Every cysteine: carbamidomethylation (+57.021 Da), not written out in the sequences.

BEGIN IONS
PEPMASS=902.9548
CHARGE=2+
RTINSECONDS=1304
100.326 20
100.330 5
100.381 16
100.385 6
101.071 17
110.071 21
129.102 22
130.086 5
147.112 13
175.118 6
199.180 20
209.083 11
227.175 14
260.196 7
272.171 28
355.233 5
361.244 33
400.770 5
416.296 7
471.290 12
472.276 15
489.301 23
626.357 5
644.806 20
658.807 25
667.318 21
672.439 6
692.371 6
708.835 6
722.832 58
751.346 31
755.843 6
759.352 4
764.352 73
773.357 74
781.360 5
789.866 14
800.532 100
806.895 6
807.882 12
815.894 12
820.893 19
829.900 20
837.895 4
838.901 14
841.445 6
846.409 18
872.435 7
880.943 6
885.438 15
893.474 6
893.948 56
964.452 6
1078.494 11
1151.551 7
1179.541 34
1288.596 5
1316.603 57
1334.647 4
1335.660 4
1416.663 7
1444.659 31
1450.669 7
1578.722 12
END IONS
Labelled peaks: 147.112 [y(1) +K]; 260.196 [y(2) +L]; 361.244 [y(3) +T]; 489.301 [y(4) +Q]; 626.357 [y(5) +H]; 1450.669 [y(11)]; 1578.722 [y(12) +Q]; 789.866 [y(12)^2]; 846.409 [y(13)^2 +L]; 227.175 [b(2) +IL]; 355.233 [b(3) +Q]; 1078.494 [b(8)]; 1179.541 [b(9) +T]; 1316.603 [b(10) +H]; 658.807 [b(10)^2]; 1444.659 [b(11) +Q]; 722.832 [b(11)^2]; 773.357 [b(12)^2 +T]; 829.900 [b(13)^2 +L]; 129.102 [y(1)-H2O]; 130.086 [y(1)-NH3]; 471.290 [y(4)-H2O]; 472.276 [y(4)-NH3]; 781.360 [y(12)-NH3^2]; 837.895 [y(13)-NH3^2]; 764.352 [b(12)-H2O^2]; 820.893 [b(13)-H2O^2]; 199.180 [a(2)]; 1151.551 [a(9)]; 1416.663 [a(11)]; 893.948 [p-H2O^2]; 101.071 [Q immonium]; 110.071 [H immonium]
Possible sequences: {"ILQCYREN(deam)THQTLK": "70%", "ILQ(deam)CYRENTHQTLK": "5%"}
Too few site-determining ions to place the modification firmly.
Measured neutral mass: 1803.895 Da

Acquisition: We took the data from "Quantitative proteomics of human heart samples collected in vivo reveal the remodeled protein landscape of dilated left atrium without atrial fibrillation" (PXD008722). The sample comes from Homo sapiens. The sample: material: right atrium biopsy; clinical group: mitral valve regurgitation; fraction: 2. Enzymatic digestion was performed using trypsin. Measured on Q Exactive (HCD).